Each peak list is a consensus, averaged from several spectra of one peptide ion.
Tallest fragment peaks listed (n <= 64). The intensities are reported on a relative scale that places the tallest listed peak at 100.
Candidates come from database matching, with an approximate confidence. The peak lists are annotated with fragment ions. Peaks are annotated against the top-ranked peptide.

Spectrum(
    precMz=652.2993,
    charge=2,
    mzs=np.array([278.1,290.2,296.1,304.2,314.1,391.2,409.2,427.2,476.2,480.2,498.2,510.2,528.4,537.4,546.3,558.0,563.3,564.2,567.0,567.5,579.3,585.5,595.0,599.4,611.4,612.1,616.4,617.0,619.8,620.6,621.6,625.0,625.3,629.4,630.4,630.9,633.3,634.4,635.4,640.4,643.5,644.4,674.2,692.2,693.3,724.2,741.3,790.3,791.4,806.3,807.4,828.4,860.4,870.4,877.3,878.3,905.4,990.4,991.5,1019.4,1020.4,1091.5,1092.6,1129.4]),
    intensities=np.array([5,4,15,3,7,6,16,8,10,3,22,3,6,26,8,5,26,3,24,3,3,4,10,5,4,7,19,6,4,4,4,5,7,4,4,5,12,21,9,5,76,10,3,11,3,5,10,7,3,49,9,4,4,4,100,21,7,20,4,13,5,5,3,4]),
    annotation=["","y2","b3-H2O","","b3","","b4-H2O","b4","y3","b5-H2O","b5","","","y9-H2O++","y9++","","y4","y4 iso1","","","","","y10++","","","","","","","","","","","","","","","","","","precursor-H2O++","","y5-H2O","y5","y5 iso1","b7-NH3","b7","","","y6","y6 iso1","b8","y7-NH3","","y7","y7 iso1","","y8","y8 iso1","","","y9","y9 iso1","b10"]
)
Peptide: DPTLANESWDR
Est. probability: 99%
Modifications: none; Molecular formula: C55H82N16O21; Matched intensity: 68%; Bonds covered: 10 of 10; Source protein: KRR1 small subunit processome component homolog (mis3, O74777); Residues: 225-235; Organism: Schizosaccharomyces pombe

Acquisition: The sample originates from Schizosaccharomyces pombe. Fragmented by CID. Expect fragment mass errors of up to 0.5 m/z.